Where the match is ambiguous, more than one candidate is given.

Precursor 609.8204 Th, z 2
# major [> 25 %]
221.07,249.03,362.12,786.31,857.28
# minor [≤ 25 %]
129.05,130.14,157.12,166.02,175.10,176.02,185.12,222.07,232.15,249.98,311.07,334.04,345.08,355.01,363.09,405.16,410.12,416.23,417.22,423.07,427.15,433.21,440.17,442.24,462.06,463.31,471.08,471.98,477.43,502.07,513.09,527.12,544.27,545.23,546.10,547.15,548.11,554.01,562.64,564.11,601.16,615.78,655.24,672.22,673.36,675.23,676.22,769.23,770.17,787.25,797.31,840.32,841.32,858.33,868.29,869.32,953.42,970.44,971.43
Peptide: (-17.03)-QHLANQQALGR
Conf.: near certain, 99%
Other candidates: none close
Mods: ammonia loss on the N-terminus
Elemental formula: C51H83N19O16
Explained intensity: 73%
Neutral mass: 1217.626 Da
Peak annotations: y1 at 175.10 | y2 at 232.15 | y4 at 416.23 | y5 at 544.27 | y6 at 672.22 | y7 at 786.31 | y8 at 857.28 | y9 at 970.44 | b2 at 249.03 | b3 at 362.12 | b4 at 433.21 | b5 at 547.15 | b6 at 675.23 | y1-H2O at 157.12 | y6-NH3 at 655.24 | y8-NH3 at 840.32 | y9-NH3 at 953.42 | a2 at 221.07 | a3 at 334.04 | a4 at 405.16 | b3-NH3 or y3 at 345.08 | b3+i at 363.09 | y4+i at 417.22 | y6+i at 673.36 | y7+i at 787.25 | y8-NH3+i at 841.32 | y8+i at 858.33 | y9+i at 971.43

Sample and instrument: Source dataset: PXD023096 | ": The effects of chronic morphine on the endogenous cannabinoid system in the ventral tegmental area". The sample is from Rattus norvegicus. Experimental condition: strain: Sprague Dawley; material: ventral tegmental area tissue; extract: RIPA lysate, SDS-PAGE in-gel trypsin digest. Note that the instrument was Orbitrap Fusion Lumos. Expect fragment mass errors of up to 0.5 m/z.